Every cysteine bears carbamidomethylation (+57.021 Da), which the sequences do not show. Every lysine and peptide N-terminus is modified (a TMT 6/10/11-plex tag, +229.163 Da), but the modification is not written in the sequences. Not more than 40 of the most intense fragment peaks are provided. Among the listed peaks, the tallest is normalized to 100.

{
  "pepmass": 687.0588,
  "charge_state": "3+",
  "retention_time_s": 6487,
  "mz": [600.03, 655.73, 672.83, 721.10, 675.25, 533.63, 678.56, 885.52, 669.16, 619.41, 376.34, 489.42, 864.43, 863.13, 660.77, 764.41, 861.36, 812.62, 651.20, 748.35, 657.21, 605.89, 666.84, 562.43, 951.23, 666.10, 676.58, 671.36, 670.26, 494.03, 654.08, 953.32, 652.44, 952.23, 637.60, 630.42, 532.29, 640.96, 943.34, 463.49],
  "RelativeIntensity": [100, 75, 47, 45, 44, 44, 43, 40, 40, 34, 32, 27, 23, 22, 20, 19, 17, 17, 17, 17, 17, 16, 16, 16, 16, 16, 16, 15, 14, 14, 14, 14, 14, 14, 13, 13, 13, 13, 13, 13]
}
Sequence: SRAPMITPDLESGVK
Probability: 99%
Close rivals: none in contention
Theoretical neutral mass: 2058.1549 Da; Mass error: -0.2 ppm; Species: Homo sapiens
Fragment ions: b(9)^2+ (600.03); b(11)^2+ (721.10); b(6) (885.52); y(4) (619.41); y(1) (376.34); b(12)^2+ (764.41); y(6) (861.36); y(5) (748.35); b(7)^2+ (494.03); y(3) (532.29)

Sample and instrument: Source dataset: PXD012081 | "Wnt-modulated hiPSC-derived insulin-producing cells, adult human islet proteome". Material from Homo sapiens was analysed. Recorded for this sample: run type: fraction series; material: hiPSC-derived pancreatic endocrine cells and adult pancreatic islets (mixed in TMT pool); extract: basic pH reversed-phase peptide fraction. Digestion protease: trypsin. Mass spectrometer Orbitrap Fusion, fragmentation CID. Expect fragment mass errors of up to 0.5 m/z.